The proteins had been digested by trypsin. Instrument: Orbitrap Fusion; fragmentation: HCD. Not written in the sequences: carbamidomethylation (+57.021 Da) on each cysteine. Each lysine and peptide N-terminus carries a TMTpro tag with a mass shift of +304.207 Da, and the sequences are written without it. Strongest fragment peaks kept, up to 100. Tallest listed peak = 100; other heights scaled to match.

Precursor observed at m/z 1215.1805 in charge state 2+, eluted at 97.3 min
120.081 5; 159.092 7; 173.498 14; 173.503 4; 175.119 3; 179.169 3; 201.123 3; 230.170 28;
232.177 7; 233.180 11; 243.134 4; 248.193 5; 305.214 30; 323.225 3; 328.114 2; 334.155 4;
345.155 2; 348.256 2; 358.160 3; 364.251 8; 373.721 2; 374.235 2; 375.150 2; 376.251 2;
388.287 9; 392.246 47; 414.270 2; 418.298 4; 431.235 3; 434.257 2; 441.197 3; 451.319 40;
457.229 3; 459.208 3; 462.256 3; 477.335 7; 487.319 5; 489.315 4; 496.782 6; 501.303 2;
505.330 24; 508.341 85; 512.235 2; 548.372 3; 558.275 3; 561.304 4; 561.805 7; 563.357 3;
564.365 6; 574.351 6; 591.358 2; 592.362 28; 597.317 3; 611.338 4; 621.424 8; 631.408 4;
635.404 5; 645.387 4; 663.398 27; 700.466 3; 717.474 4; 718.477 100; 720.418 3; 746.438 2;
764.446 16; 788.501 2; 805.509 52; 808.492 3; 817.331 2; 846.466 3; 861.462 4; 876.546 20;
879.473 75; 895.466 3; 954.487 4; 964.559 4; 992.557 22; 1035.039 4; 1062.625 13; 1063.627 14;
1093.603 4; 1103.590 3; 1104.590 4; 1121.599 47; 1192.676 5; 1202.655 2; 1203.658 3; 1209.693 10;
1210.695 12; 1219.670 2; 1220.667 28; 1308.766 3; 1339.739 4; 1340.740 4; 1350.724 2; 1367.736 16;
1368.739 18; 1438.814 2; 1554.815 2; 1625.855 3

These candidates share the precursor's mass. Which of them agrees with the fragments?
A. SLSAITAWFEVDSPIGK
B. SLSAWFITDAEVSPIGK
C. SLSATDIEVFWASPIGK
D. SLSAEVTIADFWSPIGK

Result: C, SLSATDIEVFWASPIGK.

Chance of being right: 0.99
Peak annotations:
mz,ion
451.319,y(1)
508.341,y(2)
621.424,y(3)
718.477,y(4)
805.509,y(5)
876.546,y(6)
1062.625,y(7)
1209.693,y(8)
1308.766,y(9)
392.246,b(1)
505.330,b(2)
592.362,b(3)
663.398,b(4)
764.446,b(5)
879.473,b(6)
992.557,b(7)
1121.599,b(8)
1220.667,b(9)
1367.736,b(10)
700.466,y(4)-H2O
1192.676,y(8)-NH3
487.319,b(2)-H2O
574.351,b(3)-H2O
645.387,b(4)-H2O
746.438,b(5)-H2O
861.462,b(6)-H2O
1103.590,b(8)-H2O
1202.655,b(9)-H2O
364.251,a(1)
477.335,a(2)
564.365,a(3)
635.404,a(4)
964.559,a(7)
1093.603,a(8)
1339.739,a(10)
201.123,int(LS)
243.134,int(IE)
334.155,int(FW)
345.155,int(WAS)
358.160,int(DIE)
375.150,int(SATD)
457.229,int(DIEV)
459.208,int(TDIE)
120.081,immonium F
159.092,immonium W
305.214,tag ion
1063.627,y(7) M+1
1210.695,y(8) M+1
1340.740,a(10) M+1
1368.739,b(10) M+1